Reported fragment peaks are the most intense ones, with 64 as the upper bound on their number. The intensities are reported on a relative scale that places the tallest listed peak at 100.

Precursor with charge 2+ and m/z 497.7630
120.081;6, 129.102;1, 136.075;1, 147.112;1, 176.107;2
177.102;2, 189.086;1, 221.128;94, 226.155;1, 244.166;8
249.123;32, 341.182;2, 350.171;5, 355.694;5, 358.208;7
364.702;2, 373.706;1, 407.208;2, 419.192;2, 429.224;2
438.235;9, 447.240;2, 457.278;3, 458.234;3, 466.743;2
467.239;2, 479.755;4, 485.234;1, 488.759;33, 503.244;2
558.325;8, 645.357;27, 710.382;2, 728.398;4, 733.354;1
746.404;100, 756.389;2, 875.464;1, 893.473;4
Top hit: TFTSTVNPK
Confidence in the match: 99%
Alternative assignments: none close
Modified residues: none
Calculated monoisotopic mass: 993.5131 Da
Precursor error: -1.7 ppm
Intensity explained: 92%
Bonds covered: 8 of 8
Species: Schizosaccharomyces pombe
Precursor neutral mass: 993.511 Da
Peak identities: imm(F) = 120.081, y1-H2O = 129.102, y1 = 147.112, int. TS = 189.086, a2 = 221.128, y2-H2O = 226.155, y2 = 244.166, b2 = 249.123, y3-NH3 = 341.182, b3 = 350.171, y3 = 358.208, y7-H2O++ = 364.702, y7++ = 373.706, b4-H2O = 419.192, y8-H2O++ = 438.235, y8++ = 447.240, y4 = 457.278, precursor-H2O++ = 488.759, y5 = 558.325, y6 = 645.357, y7-H2O = 728.398, b7-H2O = 733.354, y7 = 746.404, y8-H2O = 875.464, y8 = 893.473

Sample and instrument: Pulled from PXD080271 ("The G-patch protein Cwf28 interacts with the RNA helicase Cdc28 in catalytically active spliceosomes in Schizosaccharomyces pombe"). The sample analysed here came from Schizosaccharomyces pombe. The sample: strain: h- cwf28-TAP::KanMX4; genotype: Cwf28 C-terminally TAP-tagged; material: tandem affinity purification eluate from cells; treatment: bait: Cwf28-TAP; medium: YE + 5S, 32 °C; extract: tandem affinity purification, tryptic digest. Proteins were cut into peptides with trypsin. For these measurements the instrument was LTQ Orbitrap Elite and fragmentation was done by HCD.